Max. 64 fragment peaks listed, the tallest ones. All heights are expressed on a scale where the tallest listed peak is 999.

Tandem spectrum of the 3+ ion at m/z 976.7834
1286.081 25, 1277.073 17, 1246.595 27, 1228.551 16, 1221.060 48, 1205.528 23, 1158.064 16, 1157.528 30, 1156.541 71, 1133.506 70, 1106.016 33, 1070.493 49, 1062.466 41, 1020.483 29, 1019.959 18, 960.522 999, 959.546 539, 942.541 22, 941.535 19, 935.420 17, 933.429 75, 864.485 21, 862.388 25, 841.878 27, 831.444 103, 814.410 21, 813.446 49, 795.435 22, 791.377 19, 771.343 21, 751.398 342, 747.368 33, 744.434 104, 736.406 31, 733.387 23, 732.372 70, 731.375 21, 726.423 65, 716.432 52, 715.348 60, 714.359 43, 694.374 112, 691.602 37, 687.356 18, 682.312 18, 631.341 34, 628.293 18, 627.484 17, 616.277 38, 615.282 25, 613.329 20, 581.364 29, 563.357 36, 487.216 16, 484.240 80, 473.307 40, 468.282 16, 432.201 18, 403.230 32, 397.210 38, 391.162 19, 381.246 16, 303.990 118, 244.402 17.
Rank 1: LGSTEETATDVQTQAQLAEADSQEAGQK, carrying a sodium ion in place of a proton (+21.982 Da) at an undetermined site
Conf.: uncertain, 40%
Annotation:
- y4, 403.230
- y12-NH3^2, 615.282
- y7, 747.368
- b8-H2O, 771.343
- y8, 862.388
- y9, 933.429
- y19^2, 1019.959
- y10, 1062.466
- y20^2, 1070.493
- y21^2, 1106.016
- y11, 1133.506
- y22^2, 1156.541
- y23^2, 1221.060
- y12, 1246.595
- y24-NH3^2, 1277.073

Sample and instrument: Source species: Bos taurus. Experimental condition: material: testes parenchyma. For digestion, trypsin was used. The fragmentation method was HCD, and the measurements were made on Q Exactive.